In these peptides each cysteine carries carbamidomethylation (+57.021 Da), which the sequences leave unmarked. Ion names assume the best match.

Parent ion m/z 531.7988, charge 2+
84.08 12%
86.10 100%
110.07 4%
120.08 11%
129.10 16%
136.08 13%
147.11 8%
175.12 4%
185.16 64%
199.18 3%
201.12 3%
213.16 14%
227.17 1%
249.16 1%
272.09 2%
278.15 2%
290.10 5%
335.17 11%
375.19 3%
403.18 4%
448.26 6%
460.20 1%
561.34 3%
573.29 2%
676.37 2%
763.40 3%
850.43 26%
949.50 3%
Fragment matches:
- 147.11: y1 +K
- 278.15: y2 +M
- 335.17: y3 +G
- 448.26: y4 +I
- 561.34: y5 +I
- 676.37: y6 +D
- 763.40: y7 +S
- 850.43: y8 +S
- 949.50: y9 +V
- 213.16: b2 +LV
- 129.10: y1-H2O
- 185.16: a2
- 199.18: internal II-CO
- 227.17: internal II
- 272.09: internal SSD-H2O
- 290.10: internal SSD
- 403.18: internal SSDI
- 84.08: Imm-K-NH3
- 86.10: Imm-L/I
Peptide: LVSSDIIGMK (high)
Modified residues: none
Calculated mass: 1061.5791 Da
Matched intensity: 87%
Backbone bonds with an ion: 9 of 9
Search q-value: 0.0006
Measured neutral mass: 1061.583 Da

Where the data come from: Protein digestion was performed with trypsin. Instrument of acquisition: Q Exactive HF.